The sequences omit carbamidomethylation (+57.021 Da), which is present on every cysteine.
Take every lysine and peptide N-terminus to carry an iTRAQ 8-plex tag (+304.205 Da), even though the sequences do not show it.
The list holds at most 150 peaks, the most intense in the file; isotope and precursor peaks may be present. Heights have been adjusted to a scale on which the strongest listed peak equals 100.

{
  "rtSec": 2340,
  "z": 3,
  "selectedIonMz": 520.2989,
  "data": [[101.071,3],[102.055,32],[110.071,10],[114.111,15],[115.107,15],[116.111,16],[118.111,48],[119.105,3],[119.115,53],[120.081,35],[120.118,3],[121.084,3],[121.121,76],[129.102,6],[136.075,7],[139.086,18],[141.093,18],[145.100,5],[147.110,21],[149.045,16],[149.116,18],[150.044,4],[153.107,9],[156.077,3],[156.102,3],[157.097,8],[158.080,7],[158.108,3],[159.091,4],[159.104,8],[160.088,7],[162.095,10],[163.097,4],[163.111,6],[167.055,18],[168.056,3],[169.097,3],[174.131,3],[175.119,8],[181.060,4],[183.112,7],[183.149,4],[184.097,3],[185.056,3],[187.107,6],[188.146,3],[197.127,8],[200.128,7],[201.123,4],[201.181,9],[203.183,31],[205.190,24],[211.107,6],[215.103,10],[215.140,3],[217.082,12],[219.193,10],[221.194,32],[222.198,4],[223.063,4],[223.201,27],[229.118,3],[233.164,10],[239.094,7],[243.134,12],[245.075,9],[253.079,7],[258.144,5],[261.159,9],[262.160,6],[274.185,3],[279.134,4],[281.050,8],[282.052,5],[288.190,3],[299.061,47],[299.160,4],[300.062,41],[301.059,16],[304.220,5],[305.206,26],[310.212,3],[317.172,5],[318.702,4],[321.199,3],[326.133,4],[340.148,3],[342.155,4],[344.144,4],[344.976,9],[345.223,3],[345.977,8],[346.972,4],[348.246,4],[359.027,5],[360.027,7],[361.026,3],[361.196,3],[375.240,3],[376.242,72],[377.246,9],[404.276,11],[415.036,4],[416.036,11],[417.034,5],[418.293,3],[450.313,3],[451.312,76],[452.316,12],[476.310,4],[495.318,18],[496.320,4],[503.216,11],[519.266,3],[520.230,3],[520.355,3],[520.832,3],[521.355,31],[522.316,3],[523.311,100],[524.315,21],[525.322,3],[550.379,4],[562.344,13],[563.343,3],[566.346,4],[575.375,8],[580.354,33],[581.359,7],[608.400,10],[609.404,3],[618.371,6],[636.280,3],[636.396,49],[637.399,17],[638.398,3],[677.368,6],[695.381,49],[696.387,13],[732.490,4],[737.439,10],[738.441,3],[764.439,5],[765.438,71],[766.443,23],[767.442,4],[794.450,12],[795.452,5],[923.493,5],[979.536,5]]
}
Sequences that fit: {"AFLEVN[Deamidated]EK": "99%"}
Mods: deamidation on N6
Chemical formula: C57[13C]14H115N15[15N]2O21
Share of listed intensity explained: 50%
Bonds covered: 7 of 7
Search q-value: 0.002
Residues whose order the peaks leave open: none
Ions assigned: 102.055 (imm(E)), 114.111 (reporter ion), 115.107 (reporter ion), 116.111 (reporter ion), 118.111 (reporter ion), 119.105 (reporter ion), 119.115 (reporter ion), 120.118 (reporter ion), 121.121 (reporter ion), 326.133 (internal EVN[Deamidated]-H2O), 344.144 (internal EVN[Deamidated]), 348.246 (a1), 376.242 (b1), 377.246 (b1+i), 451.312 (y1), 452.316 (y1+i), 495.318 (a2), 496.320 (a2+i), 523.311 (b2), 524.315 (b2+i), 525.322 (b2+2i), 562.344 (y2-H2O), 563.343 (y2-H2O+i), 580.354 (y2), 581.359 (y2+i), 608.400 (a3), 609.404 (a3+i), 636.396 (b3), 637.399 (b3+i), 638.398 (b3+2i), 677.368 (y3-H2O), 695.381 (y3), 696.387 (y3+i), 737.439 (a4), 738.441 (a4+i), 765.438 (b4), 766.443 (b4+i), 767.442 (b4+2i), 794.450 (y4), 795.452 (y4+i), 923.493 (y5), 979.536 (b6)

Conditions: Source species: Penaeus vannamei. Recorded for this sample: material: hepatopancreas; treatment: white spot syndrome virus infection; time: 12 h post infection. Digested with trypsin. Instrument | Q Exactive HF.